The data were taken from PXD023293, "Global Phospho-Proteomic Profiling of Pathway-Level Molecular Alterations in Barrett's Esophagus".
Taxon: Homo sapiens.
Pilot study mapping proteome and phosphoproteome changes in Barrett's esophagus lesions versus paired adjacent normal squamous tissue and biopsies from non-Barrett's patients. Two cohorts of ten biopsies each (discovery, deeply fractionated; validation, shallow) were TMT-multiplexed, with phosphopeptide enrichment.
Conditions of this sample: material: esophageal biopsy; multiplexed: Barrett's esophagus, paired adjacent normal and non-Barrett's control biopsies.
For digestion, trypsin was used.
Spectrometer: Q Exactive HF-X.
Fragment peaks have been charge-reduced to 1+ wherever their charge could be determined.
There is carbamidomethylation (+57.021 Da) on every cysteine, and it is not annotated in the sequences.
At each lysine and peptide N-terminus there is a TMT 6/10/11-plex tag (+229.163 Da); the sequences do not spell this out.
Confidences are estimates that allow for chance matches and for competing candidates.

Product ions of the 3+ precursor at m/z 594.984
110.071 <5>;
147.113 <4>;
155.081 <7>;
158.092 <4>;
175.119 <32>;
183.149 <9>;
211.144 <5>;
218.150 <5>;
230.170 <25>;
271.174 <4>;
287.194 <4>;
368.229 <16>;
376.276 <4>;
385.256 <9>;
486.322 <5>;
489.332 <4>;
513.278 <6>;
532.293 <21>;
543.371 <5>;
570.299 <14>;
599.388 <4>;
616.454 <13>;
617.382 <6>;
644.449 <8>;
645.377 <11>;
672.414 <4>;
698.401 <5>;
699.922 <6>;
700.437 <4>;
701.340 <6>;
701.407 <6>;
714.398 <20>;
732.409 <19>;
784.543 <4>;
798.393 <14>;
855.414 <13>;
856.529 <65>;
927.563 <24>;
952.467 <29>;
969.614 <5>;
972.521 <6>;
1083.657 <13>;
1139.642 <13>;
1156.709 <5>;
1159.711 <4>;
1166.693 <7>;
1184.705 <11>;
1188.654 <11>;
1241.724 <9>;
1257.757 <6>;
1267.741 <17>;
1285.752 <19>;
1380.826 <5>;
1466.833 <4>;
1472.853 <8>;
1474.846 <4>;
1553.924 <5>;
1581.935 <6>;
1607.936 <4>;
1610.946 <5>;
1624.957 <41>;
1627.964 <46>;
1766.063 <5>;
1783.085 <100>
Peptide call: STGGISVPGPMGPSGPR
Probability: 99%
Modified residues: only the fixed ones | Share of listed intensity explained: 27% | Cleavages seen: 10 of 16 | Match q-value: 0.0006 | Stretches of unproven order: S1-G4, P13-P16
Fragment annotation: y1 175.119, y5 513.278, y6 570.299, y7 701.340, y8 798.393, y9 855.414, y10 952.467, b4 532.293, b5 645.377, b6 732.409, y1-NH3 158.092, b6-H2O 714.398, a5 617.382, intact tag 230.170